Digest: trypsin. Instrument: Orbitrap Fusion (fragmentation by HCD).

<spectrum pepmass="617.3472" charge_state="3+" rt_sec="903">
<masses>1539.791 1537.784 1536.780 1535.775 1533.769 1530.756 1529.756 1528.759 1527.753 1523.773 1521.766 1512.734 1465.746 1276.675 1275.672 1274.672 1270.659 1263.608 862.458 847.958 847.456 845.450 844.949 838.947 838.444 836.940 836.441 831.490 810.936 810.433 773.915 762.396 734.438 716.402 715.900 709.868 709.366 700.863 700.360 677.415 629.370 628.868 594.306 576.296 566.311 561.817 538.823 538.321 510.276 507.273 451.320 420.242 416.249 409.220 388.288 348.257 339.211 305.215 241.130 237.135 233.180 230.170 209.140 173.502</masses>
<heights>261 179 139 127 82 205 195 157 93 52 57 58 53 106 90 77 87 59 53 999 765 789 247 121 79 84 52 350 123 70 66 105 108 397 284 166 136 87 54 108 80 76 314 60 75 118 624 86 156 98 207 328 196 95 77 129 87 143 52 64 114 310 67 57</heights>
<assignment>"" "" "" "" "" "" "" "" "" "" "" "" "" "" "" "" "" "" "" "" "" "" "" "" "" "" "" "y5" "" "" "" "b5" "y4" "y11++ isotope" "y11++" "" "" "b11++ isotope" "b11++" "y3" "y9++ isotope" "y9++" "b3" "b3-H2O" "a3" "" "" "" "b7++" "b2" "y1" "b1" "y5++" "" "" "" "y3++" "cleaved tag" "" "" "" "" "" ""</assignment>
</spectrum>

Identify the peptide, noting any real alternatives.
(tmtpro)-DSSPATRPGPEK(tmtpro)
Conf.: 99%

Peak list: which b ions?
b1, b2, b3, b5, b7 and b11.

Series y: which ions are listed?
y1, y3, y4, y5, y9 and y11.

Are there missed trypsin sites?
No, none.

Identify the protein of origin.
Centrosomal protein 170B (Cep170b, D4A1G8), residues 508 to 519.